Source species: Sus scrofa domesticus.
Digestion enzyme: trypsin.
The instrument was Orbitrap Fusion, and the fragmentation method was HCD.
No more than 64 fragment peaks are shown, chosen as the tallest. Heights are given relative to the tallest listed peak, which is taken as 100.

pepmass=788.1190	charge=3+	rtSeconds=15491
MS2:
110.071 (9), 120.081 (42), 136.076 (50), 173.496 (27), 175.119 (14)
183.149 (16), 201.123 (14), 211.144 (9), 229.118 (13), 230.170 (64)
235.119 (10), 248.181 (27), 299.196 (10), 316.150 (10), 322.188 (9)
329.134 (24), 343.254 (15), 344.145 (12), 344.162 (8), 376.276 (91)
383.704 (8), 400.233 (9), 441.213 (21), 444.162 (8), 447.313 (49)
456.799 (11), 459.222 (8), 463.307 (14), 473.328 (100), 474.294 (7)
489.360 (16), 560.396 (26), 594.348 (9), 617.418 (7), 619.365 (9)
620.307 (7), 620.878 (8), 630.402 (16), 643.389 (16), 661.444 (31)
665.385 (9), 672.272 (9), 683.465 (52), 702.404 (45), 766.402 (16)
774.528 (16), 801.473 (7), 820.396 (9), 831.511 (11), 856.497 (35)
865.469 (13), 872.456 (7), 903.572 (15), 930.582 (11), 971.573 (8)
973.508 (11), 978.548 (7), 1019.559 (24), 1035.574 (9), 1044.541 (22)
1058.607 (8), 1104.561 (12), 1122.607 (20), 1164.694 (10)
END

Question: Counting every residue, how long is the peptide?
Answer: Residues: 17.

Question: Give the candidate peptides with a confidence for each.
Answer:
#1 [TMT6plex]-LFEM[Oxidation]VLGSPPYTVPLPK[TMT6plex], 0.99

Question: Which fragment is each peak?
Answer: 120.081 immonium F, 136.076 immonium Y, 230.170 whole tag, 343.254 b1, 376.276 y1, 459.222 PPYT internal, 473.328 y2, 619.365 b3, 620.878 y9++, 683.465 y4, 766.402 b4, 801.473 b5-CH4SO, 865.469 b5, 971.573 b7-CH4SO, 978.548 b6, 1035.574 b7, 1058.607 b8-CH4SO, 1122.607 b8
Likely co-fragmented peptide: [TMT6plex]-MLLDPMGGIVMTNDGNAILR (3+, m/z 787.42): 175.119 y1, 474.294 b2, 643.389 y6, 702.404 b4, 872.456 y8, 973.508 y9, 1044.541 b8